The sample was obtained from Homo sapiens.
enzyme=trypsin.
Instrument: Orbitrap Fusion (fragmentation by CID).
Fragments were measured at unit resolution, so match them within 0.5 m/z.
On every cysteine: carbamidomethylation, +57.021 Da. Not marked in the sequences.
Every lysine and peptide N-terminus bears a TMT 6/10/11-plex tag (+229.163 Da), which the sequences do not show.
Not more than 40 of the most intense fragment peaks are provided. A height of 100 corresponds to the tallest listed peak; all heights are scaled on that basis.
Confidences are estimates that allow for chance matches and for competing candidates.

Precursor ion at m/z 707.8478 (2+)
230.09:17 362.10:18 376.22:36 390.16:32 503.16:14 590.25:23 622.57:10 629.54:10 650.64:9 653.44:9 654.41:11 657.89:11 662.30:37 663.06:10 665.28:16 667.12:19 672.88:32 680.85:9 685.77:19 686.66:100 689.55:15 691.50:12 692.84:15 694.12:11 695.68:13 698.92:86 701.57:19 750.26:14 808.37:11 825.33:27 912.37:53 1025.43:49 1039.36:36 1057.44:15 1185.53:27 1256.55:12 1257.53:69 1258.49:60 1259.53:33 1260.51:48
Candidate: CLSCCEK, almost certain
Chemical formula: C51[13C]8H101N13[15N]2O18S3 | Calculated mass: 1413.6820 Da | Intensity explained: 39% | Backbone bonds with an ion: 5 of 6 | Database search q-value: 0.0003 | Protein match: GTPase IMAP family member 8 (GIMAP8, Q8ND71) | Location: 517-523 | Taxon: Homo sapiens
Peaks accounted for: 362.10 a1, 376.22 y1, 390.16 b1, 503.16 b2, 590.25 b3, 665.28 y3, 698.92 precursor-H2O²⁺, 750.26 b4, 808.37 y4-NH3, 825.33 y4, 912.37 y5, 1025.43 y6, 1039.36 b6